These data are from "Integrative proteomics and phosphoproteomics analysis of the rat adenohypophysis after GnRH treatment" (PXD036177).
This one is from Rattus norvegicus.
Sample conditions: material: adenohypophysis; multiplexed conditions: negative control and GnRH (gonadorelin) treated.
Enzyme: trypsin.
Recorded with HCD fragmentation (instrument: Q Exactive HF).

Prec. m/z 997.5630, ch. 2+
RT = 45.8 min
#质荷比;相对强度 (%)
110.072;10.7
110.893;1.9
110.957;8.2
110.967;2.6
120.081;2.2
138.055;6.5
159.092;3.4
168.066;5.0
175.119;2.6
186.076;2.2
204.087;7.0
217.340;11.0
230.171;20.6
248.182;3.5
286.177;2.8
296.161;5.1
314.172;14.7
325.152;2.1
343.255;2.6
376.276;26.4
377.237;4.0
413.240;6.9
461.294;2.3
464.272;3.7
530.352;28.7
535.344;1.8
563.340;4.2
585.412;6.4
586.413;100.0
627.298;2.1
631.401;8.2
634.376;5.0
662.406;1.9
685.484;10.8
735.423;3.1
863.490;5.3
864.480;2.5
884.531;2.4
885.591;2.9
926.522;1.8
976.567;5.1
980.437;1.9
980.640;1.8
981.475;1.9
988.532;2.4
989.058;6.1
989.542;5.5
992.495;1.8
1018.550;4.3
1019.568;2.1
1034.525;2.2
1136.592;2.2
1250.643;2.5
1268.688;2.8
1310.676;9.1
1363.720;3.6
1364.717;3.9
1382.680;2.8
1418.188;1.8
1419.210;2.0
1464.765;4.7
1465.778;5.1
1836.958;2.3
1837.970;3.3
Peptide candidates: {"[+229.1629]-FSVATQIC[+57.0215]NITPGK[+229.1629]": "99%"}
Formula: C83[13C]8H150N20[15N]2O25S
Calculated mass: 1993.1072 Da
Precursor error: +2.1 ppm
Backbone bonds with an ion: 12 of 13
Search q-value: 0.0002
Observed mass: 1993.111 Da
Residues whose order the peaks leave open: P12-G13
Fragment annotation: [(530.352, "y3"), (376.276, "y1"), (230.171, "cleaved tag"), (631.401, "y4"), (989.058, "prec-NH3^2+"), (863.490, "b6"), (976.567, "b7"), (1465.778, "b11 iso1"), (634.376, "b4"), (1464.765, "b11"), (1018.550, "y7"), (563.340, "b3"), (377.237, "b1"), (1364.717, "b10 iso1"), (464.272, "b2"), (1363.720, "b10"), (735.423, "b5"), (1250.643, "b9"), (1136.592, "b8"), (120.081, "imm(F)"), (535.344, "a3")]